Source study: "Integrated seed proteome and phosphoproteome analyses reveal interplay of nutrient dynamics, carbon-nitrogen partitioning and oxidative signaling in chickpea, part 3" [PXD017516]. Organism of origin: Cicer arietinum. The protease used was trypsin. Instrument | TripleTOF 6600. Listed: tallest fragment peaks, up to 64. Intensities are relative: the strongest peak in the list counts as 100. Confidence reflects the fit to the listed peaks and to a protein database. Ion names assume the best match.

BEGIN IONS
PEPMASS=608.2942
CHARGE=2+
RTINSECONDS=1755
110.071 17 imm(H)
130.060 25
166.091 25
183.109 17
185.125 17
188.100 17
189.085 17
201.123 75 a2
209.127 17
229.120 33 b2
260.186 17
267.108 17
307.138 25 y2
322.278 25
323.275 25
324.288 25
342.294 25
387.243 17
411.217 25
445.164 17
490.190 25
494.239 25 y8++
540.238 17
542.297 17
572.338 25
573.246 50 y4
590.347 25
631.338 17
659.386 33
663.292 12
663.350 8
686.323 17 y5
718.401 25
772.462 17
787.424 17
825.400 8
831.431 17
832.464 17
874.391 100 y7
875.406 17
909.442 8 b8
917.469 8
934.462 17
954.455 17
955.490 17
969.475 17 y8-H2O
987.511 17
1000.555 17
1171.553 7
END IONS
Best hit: DLIGMLHEC[+57.0215]K (0.95)
PTMs: carbamidomethylation on C9 | Formula: C51H86N14O16S2 | Calculated monoisotopic mass: 1214.5788 Da | Share of listed intensity explained: 34% | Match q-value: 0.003 | Precursor neutral mass: 1214.574 Da | Stretches of unproven order: D1-L2, G4-M5, H7-E8, C9-K10